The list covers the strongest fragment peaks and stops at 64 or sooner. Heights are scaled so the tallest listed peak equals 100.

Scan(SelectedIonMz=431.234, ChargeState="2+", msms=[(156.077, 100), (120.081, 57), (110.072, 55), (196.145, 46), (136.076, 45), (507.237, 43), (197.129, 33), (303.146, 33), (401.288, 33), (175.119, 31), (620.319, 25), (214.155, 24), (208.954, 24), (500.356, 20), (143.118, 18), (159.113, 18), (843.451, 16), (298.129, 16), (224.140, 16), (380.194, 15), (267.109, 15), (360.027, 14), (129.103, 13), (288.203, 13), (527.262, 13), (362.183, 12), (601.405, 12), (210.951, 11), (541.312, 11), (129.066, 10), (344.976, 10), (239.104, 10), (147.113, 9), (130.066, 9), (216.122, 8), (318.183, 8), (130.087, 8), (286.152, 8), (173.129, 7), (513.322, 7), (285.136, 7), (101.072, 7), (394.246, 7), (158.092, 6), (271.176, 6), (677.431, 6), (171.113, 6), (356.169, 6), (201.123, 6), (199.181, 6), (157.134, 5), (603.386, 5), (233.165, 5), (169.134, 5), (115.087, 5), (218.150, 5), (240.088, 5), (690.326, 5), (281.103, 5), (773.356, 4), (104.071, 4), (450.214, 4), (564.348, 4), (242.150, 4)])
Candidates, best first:
* QIIGFFH [99%]
Matched intensity: 40%
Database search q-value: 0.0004
Measured neutral mass: 860.453 Da
Order not fixed by the main ion series: Q1-I2
Fragment assignments:
| m/z | ion |
|---|---|
| 156.08 | y1+ +H |
| 303.15 | y2+ +F |
| 450.21 | y3+ +F |
| 507.24 | y4+ +G |
| 620.32 | y5+ +I |
| 242.15 | b2+ +QI |
| 285.14 | y2-H2O+ |
| 224.14 | b2-H2O+ |
| 394.25 | b4-H2O+ |
| 541.31 | b5-H2O+ |
| 101.07 | a1+ |
| 214.16 | a2+ |
| 318.18 | IGF internal |
| 110.07 | H immonium |
| 120.08 | F immonium |

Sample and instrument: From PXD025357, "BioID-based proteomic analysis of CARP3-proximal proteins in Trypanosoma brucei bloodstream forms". Species of origin: Trypanosoma brucei. Recorded for this sample: material: cells; time: bloodstream form. The peptides come from proteins digested with trypsin. Recorded on Q Exactive. Note that fragments of known charge are reported as if singly charged.